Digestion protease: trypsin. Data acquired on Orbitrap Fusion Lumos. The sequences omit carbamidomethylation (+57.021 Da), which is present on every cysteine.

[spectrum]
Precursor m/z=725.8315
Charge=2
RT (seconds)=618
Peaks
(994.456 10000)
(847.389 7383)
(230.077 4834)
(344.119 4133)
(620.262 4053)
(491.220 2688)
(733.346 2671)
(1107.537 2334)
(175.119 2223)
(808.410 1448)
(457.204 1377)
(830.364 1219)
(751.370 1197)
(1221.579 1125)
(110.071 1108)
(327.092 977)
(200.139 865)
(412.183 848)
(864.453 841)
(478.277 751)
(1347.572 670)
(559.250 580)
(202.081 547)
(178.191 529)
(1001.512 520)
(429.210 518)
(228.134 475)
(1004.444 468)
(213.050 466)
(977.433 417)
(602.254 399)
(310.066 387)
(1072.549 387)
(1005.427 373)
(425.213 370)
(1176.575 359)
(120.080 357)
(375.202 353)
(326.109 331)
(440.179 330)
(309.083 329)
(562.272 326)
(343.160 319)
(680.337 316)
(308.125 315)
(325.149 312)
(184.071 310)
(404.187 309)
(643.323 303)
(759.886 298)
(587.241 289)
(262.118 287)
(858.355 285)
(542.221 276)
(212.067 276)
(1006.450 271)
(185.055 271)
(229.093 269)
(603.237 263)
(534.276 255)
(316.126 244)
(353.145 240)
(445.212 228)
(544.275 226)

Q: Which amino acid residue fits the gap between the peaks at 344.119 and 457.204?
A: Gap 113.085: leucine or isoleucine (L/I), residue mass 113.084.

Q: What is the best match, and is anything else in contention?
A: NDNLFNIESNDR
Estimated confidence: high

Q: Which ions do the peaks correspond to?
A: 175.119 (y(1)); 404.187 (y(3)); 491.220 (y(4)); 620.262 (y(5)); 733.346 (y(6)); 847.389 (y(7)); 994.456 (y(8)); 1107.537 (y(9)); 1221.579 (y(10)); 230.077 (b(2)); 344.119 (b(3)); 457.204 (b(4)); 602.254 (y(5)-18); 603.237 (y(5)-17); 830.364 (y(7)-17); 977.433 (y(8)-17); 212.067 (b(2)-18); 213.050 (b(2)-17); 326.109 (b(3)-18); 327.092 (b(3)-17); 440.179 (b(4)-17); 587.241 (b(5)-17); 202.081 (a(2)); 316.126 (a(3)); 429.210 (a(4)); 200.139 (int(NL-28)); 228.134 (int(NL)); 262.118 (int(FN)); 343.160 (int(DNL)); 375.202 (int(NLF)); 120.080 (imm F)